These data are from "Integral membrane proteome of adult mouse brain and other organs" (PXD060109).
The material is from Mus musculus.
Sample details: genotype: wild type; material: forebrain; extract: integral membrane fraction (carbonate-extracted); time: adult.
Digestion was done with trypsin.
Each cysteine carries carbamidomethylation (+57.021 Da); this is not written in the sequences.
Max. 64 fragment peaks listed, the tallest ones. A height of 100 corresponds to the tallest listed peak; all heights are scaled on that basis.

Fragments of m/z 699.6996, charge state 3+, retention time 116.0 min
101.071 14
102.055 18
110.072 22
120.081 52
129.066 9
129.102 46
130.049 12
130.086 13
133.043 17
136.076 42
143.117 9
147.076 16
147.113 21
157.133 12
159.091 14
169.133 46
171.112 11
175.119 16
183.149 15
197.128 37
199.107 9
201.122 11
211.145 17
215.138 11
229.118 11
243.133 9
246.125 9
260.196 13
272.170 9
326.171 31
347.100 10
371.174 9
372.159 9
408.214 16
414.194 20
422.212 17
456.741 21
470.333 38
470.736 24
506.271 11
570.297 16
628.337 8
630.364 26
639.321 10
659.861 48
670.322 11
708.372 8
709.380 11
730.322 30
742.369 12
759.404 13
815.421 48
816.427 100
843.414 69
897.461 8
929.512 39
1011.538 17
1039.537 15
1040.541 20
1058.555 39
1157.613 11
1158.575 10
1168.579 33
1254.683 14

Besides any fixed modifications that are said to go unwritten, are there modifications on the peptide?
No.

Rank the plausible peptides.
1) GNRLECLPVELGECPLLK - confident, 99%

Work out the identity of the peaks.
mz,ion
102.055,immonium E
129.102,y1-18
130.086,y1-17
133.043,immonium C(cam)
143.117,LG-28 internal
147.113,y1
169.133,PV-28 internal
171.112,LG internal
183.149,LP-28 internal
197.128,PV internal
201.122,VE-28 internal
211.145,LP internal
215.138,LE-28 internal
229.118,VE internal
243.133,LE internal
260.196,y2
326.171,PVE internal
347.100,GEC internal
371.174,CLP internal
422.212,b7^2+
456.741,y8-17^2+
470.333,y4
470.736,b8^2+
570.297,b5
630.364,y5
730.322,b6
759.404,y6
815.421,a7
816.427,y7
843.414,b7
929.512,y8
1011.538,y17-18^2+
1039.537,b9
1040.541,y9-18
1058.555,y9
1157.613,y10
1168.579,b10
1254.683,y11

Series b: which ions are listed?
b5, b6, b7, b8, b9 and b10.

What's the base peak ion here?
Peak at m/z 816.427, assigned y7: the last 7 residues (GECPLLK), charge 1+.